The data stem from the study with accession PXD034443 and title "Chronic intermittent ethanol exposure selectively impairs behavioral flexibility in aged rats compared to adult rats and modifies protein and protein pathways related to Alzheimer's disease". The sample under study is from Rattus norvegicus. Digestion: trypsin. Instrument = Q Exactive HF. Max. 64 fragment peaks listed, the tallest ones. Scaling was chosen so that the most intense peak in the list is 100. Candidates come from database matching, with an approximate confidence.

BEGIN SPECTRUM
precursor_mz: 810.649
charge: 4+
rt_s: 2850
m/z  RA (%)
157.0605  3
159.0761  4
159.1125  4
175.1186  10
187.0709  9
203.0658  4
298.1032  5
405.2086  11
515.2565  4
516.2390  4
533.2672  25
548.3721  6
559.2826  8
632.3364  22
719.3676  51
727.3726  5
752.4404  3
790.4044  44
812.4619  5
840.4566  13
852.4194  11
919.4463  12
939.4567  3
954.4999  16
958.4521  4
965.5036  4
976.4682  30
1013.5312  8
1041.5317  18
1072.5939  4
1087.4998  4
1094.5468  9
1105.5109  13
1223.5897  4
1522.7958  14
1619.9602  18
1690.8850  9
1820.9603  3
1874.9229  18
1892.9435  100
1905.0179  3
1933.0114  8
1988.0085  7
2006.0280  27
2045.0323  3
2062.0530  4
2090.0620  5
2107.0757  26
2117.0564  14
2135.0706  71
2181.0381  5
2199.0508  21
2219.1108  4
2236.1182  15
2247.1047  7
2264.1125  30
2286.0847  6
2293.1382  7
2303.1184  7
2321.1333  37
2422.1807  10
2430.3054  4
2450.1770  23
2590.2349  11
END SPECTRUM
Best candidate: SDSLRPALNSPVERPGTDLEEGEASVQTER [99%]
Explained intensity: 87%
Residues whose order the peaks leave open: S1-D2, S3-R5, P6-A7, P11-R14, P15-D18, T28-E29
Peaks accounted for:
mz,ion
1892.9435,b18
2135.0706,b20
719.3676,y6
790.4044,y7
2321.1333,b22
976.4682,y9
2264.1125,b21
2006.0280,b19
2107.0757,a20
533.2672,y4
2450.1770,b23
632.3364,y5
2199.0508,y20
1041.5317,b10
1874.9229,b18-H2O
954.4999,b9
2236.1182,a21
1522.7958,b14
2117.0564,b20-H2O
840.4566,b8
1105.5109,y10
919.4463,y8
2590.2349,b25-H2O
405.2086,y3
175.1186,y1
2422.1807,a23
187.0709,internal-EG
1013.5312,a10
559.2826,b5
2293.1382,a22
2303.1184,b22-H2O
1988.0085,b19-H2O
2247.1047,b21-NH3
2286.0847,y21
727.3726,b7
2181.0381,y20-H2O
812.4619,a8
159.0761,internal-GT
1087.4998,y10-H2O
515.2565,y4-H2O
958.4521,y9-H2O
516.2390,y4-NH3
203.0658,b2